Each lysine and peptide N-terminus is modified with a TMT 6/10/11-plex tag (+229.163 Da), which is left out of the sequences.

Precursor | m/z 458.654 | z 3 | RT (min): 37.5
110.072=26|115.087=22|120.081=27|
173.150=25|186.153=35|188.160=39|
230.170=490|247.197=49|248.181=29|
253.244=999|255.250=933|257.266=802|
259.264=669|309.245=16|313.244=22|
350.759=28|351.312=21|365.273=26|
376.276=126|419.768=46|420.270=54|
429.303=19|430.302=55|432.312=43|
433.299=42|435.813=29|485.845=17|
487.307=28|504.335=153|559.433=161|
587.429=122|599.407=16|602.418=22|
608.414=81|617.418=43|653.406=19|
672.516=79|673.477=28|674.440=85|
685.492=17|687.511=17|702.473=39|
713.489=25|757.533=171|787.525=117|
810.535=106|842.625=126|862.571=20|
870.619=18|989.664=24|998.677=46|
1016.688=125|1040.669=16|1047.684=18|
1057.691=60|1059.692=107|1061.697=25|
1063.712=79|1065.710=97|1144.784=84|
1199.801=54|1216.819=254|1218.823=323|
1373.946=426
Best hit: KLGIAGK
Confidence: 0.99
Other contenders: none close
Modified residues: only the fixed ones
Formula: C55[13C]12H119N12[15N]3O14
Calculated monoisotopic mass: 1372.9375 Da
Share of listed intensity explained: 29%
From protein: Uncharacterized protein (KIW84_045523, A0A9D4XKM6)
Protein's organism: Pisum sativum
Observed mass: 1372.940 Da
Order not fixed by the main ion series: none
Identified fragments:
376.276 → y1
433.299 → y2
504.335 → y3
617.418 → y4
674.440 → y5
787.525 → y6
587.429 → b1
350.759 → b2^2
757.533 → b3
870.619 → b4
435.813 → b4^2
998.677 → b6
487.307 → y3-17
599.407 → y4-18
559.433 → a1
672.516 → a2
842.625 → a4
1373.946 → precursor
230.170 → cleaved tag

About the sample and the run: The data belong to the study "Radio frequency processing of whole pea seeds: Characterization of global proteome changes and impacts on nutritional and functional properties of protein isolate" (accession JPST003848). The sample is from Lathyrus oleraceus subsp. oleraceus. The sample: material: seed protein isolate. The peptides result from digestion with trypsin. Data were collected on Q Exactive.